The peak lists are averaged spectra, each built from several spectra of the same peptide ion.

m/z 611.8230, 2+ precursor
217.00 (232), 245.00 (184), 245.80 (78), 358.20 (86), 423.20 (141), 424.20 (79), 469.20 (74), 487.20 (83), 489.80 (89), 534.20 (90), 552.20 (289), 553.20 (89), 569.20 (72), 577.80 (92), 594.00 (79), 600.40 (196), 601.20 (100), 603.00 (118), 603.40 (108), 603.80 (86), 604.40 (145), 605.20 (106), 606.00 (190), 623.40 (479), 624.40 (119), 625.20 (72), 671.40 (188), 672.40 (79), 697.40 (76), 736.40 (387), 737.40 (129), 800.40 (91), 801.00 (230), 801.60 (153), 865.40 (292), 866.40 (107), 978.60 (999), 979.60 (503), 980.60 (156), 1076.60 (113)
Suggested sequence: MILELAEFEK 0.99
Elemental formula: C56H91N11O17S
Order taken from the database: M1-I2, F8-E9
Annotation: 423.20 is y3; 552.20 is y4; 623.40 is y5; 736.40 is y6; 865.40 is y7; 978.60 is y8; 489.80 is y8^2; 245.00 is b2; 358.20 is b3; 487.20 is b4; 600.40 is b5; 671.40 is b6; 800.40 is b7; 1076.60 is b9; 534.20 is y4-H2O; 469.20 is b4-H2O; 603.00 is p-H2O^2; 553.20 is y4+i; 624.40 is y5+i; 672.40 is b6+i; 737.40 is y6+i; 866.40 is y7+i; 979.60 is y8+i

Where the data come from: The sample analysed here came from Danio rerio. The technique used to fragment the peptides was CID. Fragment masses are of low resolution, good to about 0.5 m/z.